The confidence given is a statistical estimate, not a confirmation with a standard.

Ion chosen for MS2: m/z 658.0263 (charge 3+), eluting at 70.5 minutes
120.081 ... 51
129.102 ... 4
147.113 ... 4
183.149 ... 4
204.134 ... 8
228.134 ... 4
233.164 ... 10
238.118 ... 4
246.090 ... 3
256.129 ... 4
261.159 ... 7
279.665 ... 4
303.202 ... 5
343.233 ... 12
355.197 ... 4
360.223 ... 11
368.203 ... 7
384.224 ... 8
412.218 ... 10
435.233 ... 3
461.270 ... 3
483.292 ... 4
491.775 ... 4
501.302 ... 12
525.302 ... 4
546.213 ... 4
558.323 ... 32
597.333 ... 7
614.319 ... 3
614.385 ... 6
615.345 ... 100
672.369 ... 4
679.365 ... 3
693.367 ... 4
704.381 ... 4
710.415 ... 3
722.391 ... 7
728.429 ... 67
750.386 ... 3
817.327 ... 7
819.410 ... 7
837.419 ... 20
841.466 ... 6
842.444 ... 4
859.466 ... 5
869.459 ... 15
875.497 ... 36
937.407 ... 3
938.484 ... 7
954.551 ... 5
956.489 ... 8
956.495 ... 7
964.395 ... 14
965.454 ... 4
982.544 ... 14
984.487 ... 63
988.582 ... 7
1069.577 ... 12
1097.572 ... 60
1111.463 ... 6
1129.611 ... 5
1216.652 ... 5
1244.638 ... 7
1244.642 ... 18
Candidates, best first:
#1 DPNRPIGSFLFLGPTGVGK (secure)
PTMs: none
Molecular formula: C91H142N24O25
Monoisotopic mass: 1971.0578 Da
Error: -0.4 ppm
Share of listed intensity explained: 76%
Source protein: Chaperone protein ClpB (clpB, Q99VB5)
Order taken from the database: D1-I6
Fragment annotation: y1 (147.113) | y2 (204.134) | y3 (303.202) | y4 (360.223) | y5 (461.270) | y6 (558.323) | y6^2+ (279.665) | y7 (615.345) | y8 (728.429) | y9 (875.497) | y10 (988.582) | b6 (693.367) | b7 (750.386) | b8 (837.419) | b9 (984.487) | b10 (1097.572) | b11 (1244.642) | b12^2+ (679.365) | y1-18 (129.102) | y7-18 (597.333) | y8-18 (710.415) | b8-18 (819.410) | a7 (722.391) | a9 (956.495) | a10 (1069.577) | a11 (1216.652) | internal FL-28 (233.164) | internal GPT-18 (238.118) | internal GPT (256.129) | internal FL (261.159) | internal PIGS (355.197) | internal PNR (368.203) | internal PTGVG (412.218) | immonium F (120.081)

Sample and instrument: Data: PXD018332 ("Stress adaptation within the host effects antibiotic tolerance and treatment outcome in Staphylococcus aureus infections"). Sample species: Staphylococcus aureus. Experimental condition: extract: insoluble protein fraction, trypsin digest. The peptides result from digestion with trypsin. Spectra were acquired on Q Exactive.